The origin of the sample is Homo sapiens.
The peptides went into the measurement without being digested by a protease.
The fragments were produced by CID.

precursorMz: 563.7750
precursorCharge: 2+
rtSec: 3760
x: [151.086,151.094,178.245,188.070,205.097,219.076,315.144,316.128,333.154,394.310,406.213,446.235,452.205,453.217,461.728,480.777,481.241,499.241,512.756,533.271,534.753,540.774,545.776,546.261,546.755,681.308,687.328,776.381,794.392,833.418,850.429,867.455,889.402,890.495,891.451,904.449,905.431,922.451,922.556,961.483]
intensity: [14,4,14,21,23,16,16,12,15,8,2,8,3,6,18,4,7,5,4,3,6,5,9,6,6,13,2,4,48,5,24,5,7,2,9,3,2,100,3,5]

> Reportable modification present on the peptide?
No modification to report.

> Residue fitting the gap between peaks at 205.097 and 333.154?
The spacing comes out at 128.057. That corresponds to glutamine (Q), residue mass 128.059.

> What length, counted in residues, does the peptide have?
Its length is 9 residues.

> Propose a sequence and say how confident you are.
#1 GAWHTQIQW, 0.99

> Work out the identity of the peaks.
205.097,y(1)
315.144,b(3)
316.128,y(2)-NH3
333.154,y(2)
446.235,y(3)
452.205,b(4)
453.217,b(8)-NH3++
461.728,b(8)++
681.308,b(6)
776.381,b(7)-H2O
794.392,b(7)
905.431,b(8)-NH3
922.451,b(8)

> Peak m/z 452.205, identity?
At m/z 452.205: b(4), corresponding to the first 4 residues (GAWH), charge 1+.